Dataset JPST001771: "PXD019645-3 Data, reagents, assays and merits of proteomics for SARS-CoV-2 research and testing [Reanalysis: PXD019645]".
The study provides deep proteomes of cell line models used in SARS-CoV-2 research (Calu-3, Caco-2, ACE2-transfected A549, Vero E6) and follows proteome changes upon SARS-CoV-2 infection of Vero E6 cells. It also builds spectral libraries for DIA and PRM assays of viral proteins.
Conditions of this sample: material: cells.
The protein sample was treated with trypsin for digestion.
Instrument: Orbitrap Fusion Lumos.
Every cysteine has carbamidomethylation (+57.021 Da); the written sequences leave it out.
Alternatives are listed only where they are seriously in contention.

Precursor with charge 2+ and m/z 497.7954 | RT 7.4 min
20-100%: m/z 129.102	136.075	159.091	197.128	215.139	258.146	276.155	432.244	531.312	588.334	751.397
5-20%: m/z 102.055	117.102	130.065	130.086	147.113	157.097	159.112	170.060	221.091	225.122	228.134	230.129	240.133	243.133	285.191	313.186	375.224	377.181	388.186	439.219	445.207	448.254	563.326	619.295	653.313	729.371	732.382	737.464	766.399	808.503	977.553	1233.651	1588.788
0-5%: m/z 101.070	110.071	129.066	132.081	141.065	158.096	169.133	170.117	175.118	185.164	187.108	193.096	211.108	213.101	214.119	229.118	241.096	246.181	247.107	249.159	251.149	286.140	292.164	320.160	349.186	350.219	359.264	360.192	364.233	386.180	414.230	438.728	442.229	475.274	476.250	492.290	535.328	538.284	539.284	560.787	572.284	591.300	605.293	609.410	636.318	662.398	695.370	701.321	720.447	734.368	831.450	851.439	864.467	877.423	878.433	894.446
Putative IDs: {"WAQIHLVK": "90%"}
Precursor error: +0.3 ppm | Matched intensity: 15% | Bonds covered: 6 of 7 | Measured neutral mass: 993.576 Da
Annotation: imm. Q = 101.070 | imm. H = 110.071 | y1-H2O = 129.102 | y1-NH3 = 130.086 | y1 = 147.113 | imm. W = 159.091 | a2 = 230.129 | y2 = 246.181 | y3 = 359.264 | b3 = 386.180 | y5 = 609.410 | b5-NH3 = 619.295 | b5 = 636.318 | b6-NH3 = 732.382 | y6 = 737.464 | y7 = 808.503 | b7-NH3 = 831.450